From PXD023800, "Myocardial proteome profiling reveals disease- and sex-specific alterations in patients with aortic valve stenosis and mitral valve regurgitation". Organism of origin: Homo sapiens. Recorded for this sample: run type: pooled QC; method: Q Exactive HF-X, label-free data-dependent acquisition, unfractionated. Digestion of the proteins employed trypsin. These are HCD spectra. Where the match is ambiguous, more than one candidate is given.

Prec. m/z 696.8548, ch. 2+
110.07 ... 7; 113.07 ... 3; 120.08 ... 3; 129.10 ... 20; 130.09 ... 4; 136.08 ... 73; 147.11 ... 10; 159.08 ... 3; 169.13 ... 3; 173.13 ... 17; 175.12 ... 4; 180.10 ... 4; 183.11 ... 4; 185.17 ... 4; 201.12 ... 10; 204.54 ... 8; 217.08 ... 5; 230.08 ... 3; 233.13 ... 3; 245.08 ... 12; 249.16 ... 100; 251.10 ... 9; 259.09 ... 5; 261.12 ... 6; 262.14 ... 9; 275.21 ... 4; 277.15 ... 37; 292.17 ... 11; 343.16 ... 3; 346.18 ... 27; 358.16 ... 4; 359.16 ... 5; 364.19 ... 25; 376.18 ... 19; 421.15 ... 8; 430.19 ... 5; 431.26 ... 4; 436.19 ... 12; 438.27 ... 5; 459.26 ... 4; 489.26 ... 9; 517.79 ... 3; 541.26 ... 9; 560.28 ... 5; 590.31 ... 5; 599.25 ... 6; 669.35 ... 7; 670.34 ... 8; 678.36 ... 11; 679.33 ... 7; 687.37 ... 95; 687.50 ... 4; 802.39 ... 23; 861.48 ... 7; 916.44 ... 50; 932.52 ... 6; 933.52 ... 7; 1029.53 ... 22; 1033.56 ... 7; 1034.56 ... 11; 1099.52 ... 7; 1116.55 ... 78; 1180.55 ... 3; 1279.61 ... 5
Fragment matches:
147.11 → y1
262.14 → y2
376.18 → y3
489.26 → y4
590.31 → y5
687.37 → y6
802.39 → y7
916.44 → y8
1029.53 → y9
1116.55 → y10
1279.61 → y11
277.15 → b2
364.19 → b3
129.10 → y1-H2O
130.09 → y1-NH3
359.16 → y3-NH3
669.35 → y6-H2O
670.34 → y6-NH3
1099.52 → y10-NH3
346.18 → b3-H2O
459.26 → b4-H2O
249.16 → a2
173.13 → internal SL-CO
183.11 → internal SL-H2O
201.12 → internal SL
230.08 → internal ND
251.10 → internal YS
343.16 → internal LND
430.19 → internal SLND
541.26 → internal PTLND
136.08 → imm. Y
Call: LYSLNDPTLNDK (confident, 99%)
Modifications: none | Formula: C61H97N15O22 | Theoretical neutral mass: 1391.6933 Da | Precursor mass error: +1.3 ppm | Explained intensity: 78% | Bond coverage: 11 of 11 | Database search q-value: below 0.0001 | Source protein: Popeye domain-containing protein 1 (POPDC1, Q8NE79) | Protein positions: 261-272 | Stretches of unproven order: none